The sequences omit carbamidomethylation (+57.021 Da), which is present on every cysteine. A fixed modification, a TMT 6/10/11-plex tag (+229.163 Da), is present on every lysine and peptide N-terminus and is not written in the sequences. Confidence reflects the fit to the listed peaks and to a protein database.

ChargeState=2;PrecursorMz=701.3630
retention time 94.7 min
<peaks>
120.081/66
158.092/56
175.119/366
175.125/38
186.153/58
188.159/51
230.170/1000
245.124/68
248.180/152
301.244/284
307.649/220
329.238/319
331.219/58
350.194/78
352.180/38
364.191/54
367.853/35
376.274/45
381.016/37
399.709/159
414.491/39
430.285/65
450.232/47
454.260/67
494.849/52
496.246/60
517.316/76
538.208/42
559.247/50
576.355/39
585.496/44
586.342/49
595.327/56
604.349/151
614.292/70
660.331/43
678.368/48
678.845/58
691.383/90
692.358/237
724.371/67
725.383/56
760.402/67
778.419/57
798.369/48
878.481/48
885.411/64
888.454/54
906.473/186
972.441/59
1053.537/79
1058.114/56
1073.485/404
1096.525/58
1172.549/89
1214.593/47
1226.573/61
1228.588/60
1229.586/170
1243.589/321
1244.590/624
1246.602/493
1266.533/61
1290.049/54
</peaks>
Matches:
1. VTSSSSQFSSR	0.99
Mods: only the fixed ones
Molecular formula: C55[13C]4H97N16[15N]O22
Mass error: +1.1 ppm
Protein's organism: Homo sapiens
Neutral mass: 1400.711 Da
Order not fixed by the main ion series: none
Identified fragments:
ion	m/z
imm(F)	120.08
y1-17	158.09
y1	175.12
whole tag	230.17
y2-17	245.12
a1	301.24
b1	329.24
b2	430.29
y4	496.25
b3	517.32
a4	576.36
b4-18	586.34
b4	604.35
b5	691.38
parent-18^2	692.36
b6-18	760.40
b6	778.42
y7	798.37
a7	878.48
y8	885.41
b7-18	888.45
b7	906.47
y9	972.44
b8	1053.54
y10	1073.49

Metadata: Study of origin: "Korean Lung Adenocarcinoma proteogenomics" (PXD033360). Biological source: Homo sapiens. Experimental condition: material: lung tissue; clinical group: never-smoker lung adenocarcinoma without EGFR or ALK alteration; extract: tryptic peptides, high-pH reversed-phase fraction, global proteome; fraction: 15. Proteolytic enzyme: trypsin. Fragmentation was carried out by HCD, with Q Exactive as the instrument.